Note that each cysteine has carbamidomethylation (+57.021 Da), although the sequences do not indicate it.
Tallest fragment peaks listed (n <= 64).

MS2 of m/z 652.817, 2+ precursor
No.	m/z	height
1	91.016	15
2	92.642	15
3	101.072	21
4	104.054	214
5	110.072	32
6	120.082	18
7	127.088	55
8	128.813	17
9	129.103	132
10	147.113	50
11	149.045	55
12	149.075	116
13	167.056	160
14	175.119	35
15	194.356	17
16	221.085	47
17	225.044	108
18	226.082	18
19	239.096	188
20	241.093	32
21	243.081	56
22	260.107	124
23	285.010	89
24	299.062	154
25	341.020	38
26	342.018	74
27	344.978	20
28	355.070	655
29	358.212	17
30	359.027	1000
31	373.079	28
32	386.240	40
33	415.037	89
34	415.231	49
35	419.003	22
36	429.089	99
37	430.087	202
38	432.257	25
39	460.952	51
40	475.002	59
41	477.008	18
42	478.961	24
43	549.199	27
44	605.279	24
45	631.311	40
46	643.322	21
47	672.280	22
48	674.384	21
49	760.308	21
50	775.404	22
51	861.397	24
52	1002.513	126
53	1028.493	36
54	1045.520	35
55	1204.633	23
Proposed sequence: MQENQEINK(carb)K - 40%; alternatively none of these - 60%
Marked peaks:
| m/z | ion |
|---|---|
| 101.072 | imm. Q |
| 104.054 | imm. M |
| 129.103 | y1-H2O+ |
| 147.113 | y1+ |
| 243.081 | b2-NH3+ |
| 260.107 | b2+ |
| 415.231 | y3-NH3+ |
| 432.257 | y3+ |
| 674.384 | y5+ |
| 1028.493 | y8-NH3+ |
| 1045.520 | y8+ |

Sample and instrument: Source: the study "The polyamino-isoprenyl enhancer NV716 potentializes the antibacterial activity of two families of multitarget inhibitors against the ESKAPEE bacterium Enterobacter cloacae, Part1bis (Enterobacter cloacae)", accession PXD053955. Sampled organism(s): Enterobacter cloacae. Sample conditions: strain: ATCC 23355; material: cell lysate; extract: streptavidin enrichment of click-labelled proteins. Enzymatic digestion was performed using trypsin. Measured on Q Exactive Plus. The peak lists were processed by MaxQuant, which moves fragments of known charge to their 1+ m/z.